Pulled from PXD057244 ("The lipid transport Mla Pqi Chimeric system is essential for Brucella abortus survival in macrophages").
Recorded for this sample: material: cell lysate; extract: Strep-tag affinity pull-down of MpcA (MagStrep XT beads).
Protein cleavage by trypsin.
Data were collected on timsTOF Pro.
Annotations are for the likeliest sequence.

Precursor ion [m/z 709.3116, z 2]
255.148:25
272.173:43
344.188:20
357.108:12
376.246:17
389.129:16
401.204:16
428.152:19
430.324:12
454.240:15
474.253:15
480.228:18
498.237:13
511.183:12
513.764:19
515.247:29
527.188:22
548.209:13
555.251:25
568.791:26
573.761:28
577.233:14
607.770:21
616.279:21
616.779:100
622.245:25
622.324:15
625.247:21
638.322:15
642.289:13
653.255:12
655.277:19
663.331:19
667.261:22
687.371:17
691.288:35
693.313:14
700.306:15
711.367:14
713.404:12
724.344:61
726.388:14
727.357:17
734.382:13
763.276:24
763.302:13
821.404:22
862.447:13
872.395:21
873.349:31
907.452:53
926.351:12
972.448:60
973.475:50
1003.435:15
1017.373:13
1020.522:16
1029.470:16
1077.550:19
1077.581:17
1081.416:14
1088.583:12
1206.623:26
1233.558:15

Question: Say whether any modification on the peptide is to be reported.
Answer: Yes. Mods: deamidation on N4.

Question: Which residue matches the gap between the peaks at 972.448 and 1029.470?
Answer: Between the peaks lies a gap of 57.022, matching glycine (G), for which the residue mass is 57.021.

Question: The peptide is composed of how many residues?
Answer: 13 residues.

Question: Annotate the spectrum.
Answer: 272.173 -> y2, 474.253 -> y4, 724.344 -> y6, 972.448 -> y8, 1029.470 -> y9, 515.247 -> y9^2, 616.279 -> y11^2, 389.129 -> b4, 255.148 -> y2-NH3, 607.770 -> y11-NH3^2, 763.302 -> b8-H2O, 926.351 -> b9-H2O, 700.306 -> prec-H2O^2

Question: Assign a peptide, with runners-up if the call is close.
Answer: {"ADSN(deam)GTFSYAMPR": "85%", "ADSNGTFSYAMPR as its M+1 isotope": "5%"}
The 1 Da shift has two readings: isotope or deamidation.

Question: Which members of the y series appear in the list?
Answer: y2, y4, y6, y8, y9 and y11.

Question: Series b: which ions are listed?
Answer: b4.

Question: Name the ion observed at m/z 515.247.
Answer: The signal at m/z 515.247 corresponds to y9^2, namely the last 9 residues (GTFSYAMPR), charge 2+.